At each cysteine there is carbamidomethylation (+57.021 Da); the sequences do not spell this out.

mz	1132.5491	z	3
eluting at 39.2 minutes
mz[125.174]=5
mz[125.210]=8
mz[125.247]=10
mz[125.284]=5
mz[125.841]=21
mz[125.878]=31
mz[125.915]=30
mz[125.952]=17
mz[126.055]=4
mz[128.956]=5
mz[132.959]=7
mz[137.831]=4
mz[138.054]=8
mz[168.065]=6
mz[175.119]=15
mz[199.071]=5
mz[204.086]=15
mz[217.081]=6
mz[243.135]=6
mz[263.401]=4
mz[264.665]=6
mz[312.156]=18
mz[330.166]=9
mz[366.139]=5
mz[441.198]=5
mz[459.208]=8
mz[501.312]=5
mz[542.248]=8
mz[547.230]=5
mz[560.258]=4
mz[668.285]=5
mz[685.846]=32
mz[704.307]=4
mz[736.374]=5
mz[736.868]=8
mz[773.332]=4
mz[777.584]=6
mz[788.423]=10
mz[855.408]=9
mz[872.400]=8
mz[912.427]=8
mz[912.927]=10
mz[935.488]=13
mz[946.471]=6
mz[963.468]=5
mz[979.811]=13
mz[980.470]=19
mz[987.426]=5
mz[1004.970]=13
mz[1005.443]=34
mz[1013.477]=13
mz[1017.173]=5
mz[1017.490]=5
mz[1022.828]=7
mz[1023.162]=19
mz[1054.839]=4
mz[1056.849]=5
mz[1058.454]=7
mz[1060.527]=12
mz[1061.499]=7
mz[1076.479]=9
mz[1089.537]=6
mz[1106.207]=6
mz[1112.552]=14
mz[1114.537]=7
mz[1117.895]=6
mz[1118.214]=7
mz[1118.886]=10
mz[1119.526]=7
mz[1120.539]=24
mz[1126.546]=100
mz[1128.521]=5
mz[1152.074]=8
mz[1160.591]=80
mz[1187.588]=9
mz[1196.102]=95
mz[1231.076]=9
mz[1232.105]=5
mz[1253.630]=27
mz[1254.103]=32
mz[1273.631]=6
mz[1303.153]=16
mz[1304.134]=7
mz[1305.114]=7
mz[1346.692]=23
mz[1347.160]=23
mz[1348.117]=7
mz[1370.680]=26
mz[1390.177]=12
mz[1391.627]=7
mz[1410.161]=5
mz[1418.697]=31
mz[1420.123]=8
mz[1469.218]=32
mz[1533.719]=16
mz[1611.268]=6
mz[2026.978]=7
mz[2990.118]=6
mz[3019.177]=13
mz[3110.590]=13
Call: ESLETGSSVDAPPRPYHTTPNSHFGTENVLR, probability 0.99
Formula: C146H223N43O51 | Mass error: +2.3 ppm | Bond coverage: 20 of 30 | Protein: Extended synaptotagmin-1 (Esyt1, Q3U7R1) | Protein positions: 607-637 | Protein's organism: Mus musculus | Measured neutral mass: 3394.625 Da
What each peak is: y1 at 175.119, y4 at 501.312, y7 at 788.423, y8 at 935.488, y11 at 1273.631, y12 at 1370.680, y12^2 at 685.846, y13^2 at 736.374, y15^2 at 855.408, y20^2 at 1160.591, y21^2 at 1196.102, y22^2 at 1253.630, y23^2 at 1303.153, y24^2 at 1346.692, y25^2 at 1390.177, y26^2 at 1418.697, y27^2 at 1469.218, y28^2 at 1533.719, y28^3 at 1022.828, y29^3 at 1060.527, y30^3 at 1089.537, b2 at 217.081, b3 at 330.166, b4 at 459.208, b5 at 560.258, b7 at 704.307, b10 at 1005.443, b11 at 1076.479, b17^2 at 912.427, b19^2 at 1013.477, b23^2 at 1231.076, b30^2 at 1611.268, y20-17^2 at 1152.074, y21-17^2 at 1187.588, y26-17^2 at 1410.161, b2-18 at 199.071, b3-18 at 312.156, b4-18 at 441.198, b5-18 at 542.248, b8-18 at 773.332, b9-18 at 872.400, b10-18 at 987.426, b11-18 at 1058.454, b19-17^2 at 1004.970, p-18^3 at 1126.546, int(LE) at 243.135, b17^2+i at 912.927, y28^3+i at 1023.162

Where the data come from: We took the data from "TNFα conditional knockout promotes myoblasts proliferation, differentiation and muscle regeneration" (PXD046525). This sample is of Mus musculus origin. Sample details: material: primary myoblasts; genotype: floxed control (Tnf flox); time: 2 days differentiation; extract: cytoplasmic protein fraction. Protein digestion was performed with trypsin. The mass spectrometer used was Orbitrap Exploris 480, with HCD as the fragmentation method.